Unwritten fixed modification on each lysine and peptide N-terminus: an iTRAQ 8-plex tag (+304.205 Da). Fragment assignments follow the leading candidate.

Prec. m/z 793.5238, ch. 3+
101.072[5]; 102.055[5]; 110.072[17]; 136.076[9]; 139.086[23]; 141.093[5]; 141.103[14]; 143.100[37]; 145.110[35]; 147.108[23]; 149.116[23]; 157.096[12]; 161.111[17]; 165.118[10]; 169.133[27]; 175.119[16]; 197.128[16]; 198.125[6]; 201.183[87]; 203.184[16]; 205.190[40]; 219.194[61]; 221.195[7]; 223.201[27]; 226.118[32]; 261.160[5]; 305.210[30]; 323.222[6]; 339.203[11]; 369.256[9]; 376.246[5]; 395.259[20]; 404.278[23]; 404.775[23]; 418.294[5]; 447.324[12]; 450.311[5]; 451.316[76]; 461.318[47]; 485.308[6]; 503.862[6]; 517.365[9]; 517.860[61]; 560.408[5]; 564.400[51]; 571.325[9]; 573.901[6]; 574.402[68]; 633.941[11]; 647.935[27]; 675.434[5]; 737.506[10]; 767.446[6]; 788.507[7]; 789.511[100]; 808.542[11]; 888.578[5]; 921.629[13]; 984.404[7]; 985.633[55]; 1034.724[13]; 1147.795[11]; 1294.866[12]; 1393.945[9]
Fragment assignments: imm(Q) = 101.072; int. VP-28 = 169.133; int. VP = 197.128; int. PQ-28 = 198.125; int. PQ = 226.118; int. IF = 261.160; whole tag = 305.210; int. PQL = 339.203; b1(2+) = 369.256; y4(2+) = 395.259; b2(2+) = 404.775; y1 = 451.316; b3(2+) = 461.318; b4(2+) = 517.860; y2 = 564.400; b5(2+) = 574.402; b6(2+) = 647.935; y3-17 = 675.434; b1 = 737.506; y4 = 789.511; b2 = 808.542; y5 = 888.578; b3 = 921.629; y6 = 985.633; b5 = 1147.795; b6 = 1294.866
What it could be:
#1 KAIIIFVPVPQLK | confident
PTMs: only the fixed ones; Molecular formula: C94[13C]21H196N25[15N]3O24; Calculated mass: 2377.5593 Da; Bond coverage: 11 of 12; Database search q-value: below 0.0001; Stretches of unproven order: P10-Q11

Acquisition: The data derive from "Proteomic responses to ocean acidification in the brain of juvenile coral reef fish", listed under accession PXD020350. The sample under study is from Acanthochromis polyacanthus. Proteins were subjected to digestion with trypsin. Instrument used: Q Exactive HF.